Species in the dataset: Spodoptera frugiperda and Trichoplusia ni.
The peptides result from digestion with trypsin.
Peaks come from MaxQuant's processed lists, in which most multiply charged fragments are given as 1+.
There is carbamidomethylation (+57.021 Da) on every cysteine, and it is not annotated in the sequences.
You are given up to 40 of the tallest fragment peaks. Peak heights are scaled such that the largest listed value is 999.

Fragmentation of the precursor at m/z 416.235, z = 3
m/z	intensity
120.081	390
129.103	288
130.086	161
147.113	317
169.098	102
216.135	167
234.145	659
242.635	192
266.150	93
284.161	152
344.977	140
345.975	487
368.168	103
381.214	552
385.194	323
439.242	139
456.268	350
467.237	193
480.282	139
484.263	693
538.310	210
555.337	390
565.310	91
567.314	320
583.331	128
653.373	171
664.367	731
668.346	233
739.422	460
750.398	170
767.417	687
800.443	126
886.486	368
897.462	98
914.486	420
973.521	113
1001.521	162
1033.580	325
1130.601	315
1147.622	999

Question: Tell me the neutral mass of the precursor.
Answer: 1245.683 Da, where the mass equals 3 times (m/z − 1.00728).

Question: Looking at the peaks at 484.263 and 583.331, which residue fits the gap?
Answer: A difference of 99.068 is observed; it matches valine (V), residue mass 99.068.

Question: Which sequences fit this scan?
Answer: VNNRVPSVFSK, confident

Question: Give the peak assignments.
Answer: 147.113 [y1+] | 234.145 [y2+] | 381.214 [y3+] | 480.282 [y4+] | 567.314 [y5+] | 284.161 [y5++] | 664.367 [y6+] | 1033.580 [y9+] | 1147.622 [y10+] | 484.263 [b4+] | 242.635 [b4++] | 583.331 [b5+] | 767.417 [b7+] | 129.103 [y1-H2O+] | 130.086 [y1-NH3+] | 216.135 [y2-H2O+] | 1130.601 [y10-NH3+] | 467.237 [b4-NH3+] | 456.268 [a4+] | 555.337 [a5+] | 739.422 [a7+] | 385.194 [NNR internal] | 120.081 [imm(F)]

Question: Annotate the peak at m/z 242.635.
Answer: The signal at m/z 242.635 corresponds to b4++, namely the first 4 residues (VNNR), charge 2+.

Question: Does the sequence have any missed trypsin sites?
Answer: Cleavage did not occur after R4; the total is 1.

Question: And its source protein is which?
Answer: Small ribosomal subunit protein uS4 (LOC118265952, A0A9R0EHL9, Spodoptera frugiperda), residues 2 to 12 (other genes whose proteins hold it: 2).

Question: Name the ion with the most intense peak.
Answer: m/z 1147.622 is identified as y10+, representing the last 10 residues (NNRVPSVFSK), charge 1+.